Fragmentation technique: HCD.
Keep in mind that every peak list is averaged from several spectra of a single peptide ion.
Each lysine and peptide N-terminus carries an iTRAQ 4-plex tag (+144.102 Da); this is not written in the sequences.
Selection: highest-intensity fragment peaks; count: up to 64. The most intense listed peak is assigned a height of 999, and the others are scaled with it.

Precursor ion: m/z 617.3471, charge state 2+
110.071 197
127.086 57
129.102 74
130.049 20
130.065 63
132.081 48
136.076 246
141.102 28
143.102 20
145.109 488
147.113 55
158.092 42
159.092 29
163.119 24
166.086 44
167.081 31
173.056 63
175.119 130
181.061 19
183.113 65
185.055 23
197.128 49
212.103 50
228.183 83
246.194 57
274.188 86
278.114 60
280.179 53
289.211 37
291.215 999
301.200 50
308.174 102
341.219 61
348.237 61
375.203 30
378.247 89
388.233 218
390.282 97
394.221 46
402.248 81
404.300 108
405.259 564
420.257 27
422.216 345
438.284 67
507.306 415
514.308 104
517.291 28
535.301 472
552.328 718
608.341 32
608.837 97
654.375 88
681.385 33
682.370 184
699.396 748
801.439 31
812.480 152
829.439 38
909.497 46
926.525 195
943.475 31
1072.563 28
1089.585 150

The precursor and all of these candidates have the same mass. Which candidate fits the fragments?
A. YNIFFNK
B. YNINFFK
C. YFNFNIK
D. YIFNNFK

YNIFFNK (A). Matched b and y ions stand at 12 for A, 9 for B, 5 for C and 7 for D.

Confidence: 0.99
Matched peaks: 291.215 y1; 405.259 y2; 552.328 y3; 699.396 y4; 812.480 y5; 926.525 y6; 308.174 b1; 422.216 b2; 535.301 b3; 682.370 b4; 829.439 b5; 943.475 b6; 274.188 y1-NH3; 388.233 y2-NH3; 681.385 y4-H2O; 909.497 y6-NH3; 517.291 b3-H2O; 280.179 a1; 394.221 a2; 507.306 a3; 654.375 a4; 801.439 a5; 608.341 prec-H2O++; 608.837 prec-NH3++; 375.203 internal-NIF; 136.076 Y immonium; 145.109 intact tag